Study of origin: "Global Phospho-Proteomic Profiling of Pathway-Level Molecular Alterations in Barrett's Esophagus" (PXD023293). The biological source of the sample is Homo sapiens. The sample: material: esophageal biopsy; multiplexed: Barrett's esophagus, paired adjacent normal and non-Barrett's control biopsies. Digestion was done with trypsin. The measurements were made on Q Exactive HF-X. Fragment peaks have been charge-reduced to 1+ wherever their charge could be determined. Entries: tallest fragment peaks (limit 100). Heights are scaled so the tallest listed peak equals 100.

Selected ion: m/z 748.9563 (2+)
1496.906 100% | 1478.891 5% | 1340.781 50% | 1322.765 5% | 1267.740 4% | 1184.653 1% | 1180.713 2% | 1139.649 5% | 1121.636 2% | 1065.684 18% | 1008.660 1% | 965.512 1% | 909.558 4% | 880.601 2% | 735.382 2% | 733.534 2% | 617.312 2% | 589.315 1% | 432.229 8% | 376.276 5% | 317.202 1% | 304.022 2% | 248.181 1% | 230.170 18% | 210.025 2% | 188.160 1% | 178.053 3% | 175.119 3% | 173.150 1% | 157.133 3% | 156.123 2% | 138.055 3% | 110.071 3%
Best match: (tmt)-SDGQFK(tmt)K(tmt)
Est. probability: 0.99
Other possibilities: nothing close
Explained intensity: 62% | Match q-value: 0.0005 | Protein match: GDP-L-fucose synthase (GFUS, Q13630) | Protein's organism: Homo sapiens
Annotated peaks:
376.276 y1
733.534 y2
880.601 y3
1008.660 y4
1065.684 y5
1180.713 y6
317.202 b1
432.229 b2
617.312 b4
1121.636 b6
589.315 a4
1496.906 p
230.170 intact tag